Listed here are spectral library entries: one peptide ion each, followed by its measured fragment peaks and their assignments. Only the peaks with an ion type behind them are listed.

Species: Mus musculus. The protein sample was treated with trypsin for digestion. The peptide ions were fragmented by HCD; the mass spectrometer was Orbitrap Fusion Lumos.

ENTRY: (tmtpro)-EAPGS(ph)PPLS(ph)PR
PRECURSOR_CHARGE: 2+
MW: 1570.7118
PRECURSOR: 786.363
#m/z,norm. int.,ion
175.12,13,y1+
272.17,66,y2+
305.21,13,cleaved tag
406.26,6,a1+
434.26,42,b1+
505.29,38,b2+
648.38,100,y6-H3PO4+
728.39,76,b5-H3PO4+
737.37,18,precursor-H3PO4++
746.36,14,y6+
P(correct): 0.99

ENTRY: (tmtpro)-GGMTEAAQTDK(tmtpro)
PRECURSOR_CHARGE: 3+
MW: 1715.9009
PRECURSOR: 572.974
#m/z,norm. int.,ion
200.10,9,int AQ
213.09,13,int TE-H2O
231.10,10,int TE
305.21,31,cleaved tag
389.22,16,y4-H2O++
419.26,15,b2+
451.32,100,y1+
550.30,55,b3+
566.35,70,y2+
633.33,42,b4-H2O+
651.34,47,b4+
667.39,72,y3+
752.39,9,a5+
778.43,20,y4-NH3+
780.39,95,b5+
795.45,13,y4+
851.42,51,b6+
922.46,29,b7+
P(correct): 0.99

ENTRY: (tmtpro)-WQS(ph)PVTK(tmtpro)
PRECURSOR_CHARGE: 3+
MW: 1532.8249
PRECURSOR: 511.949
#m/z,norm. int.,ion
305.21,13,cleaved tag
451.32,43,y1+
463.30,10,a1+
491.29,40,b1+
552.37,100,y2+
619.35,29,b2+
651.44,17,y3+
688.37,21,b3-H3PO4+
P(correct): 0.99

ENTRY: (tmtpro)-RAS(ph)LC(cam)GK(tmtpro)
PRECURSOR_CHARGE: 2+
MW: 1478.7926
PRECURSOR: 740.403
#m/z,norm. int.,ion
305.21,14,cleaved tag
451.32,9,y1+
461.32,12,b1+
508.34,5,y2+
532.35,5,b2+
601.37,15,b3-H3PO4+
691.42,100,precursor-H3PO4++
781.46,5,y4+
P(correct): 0.99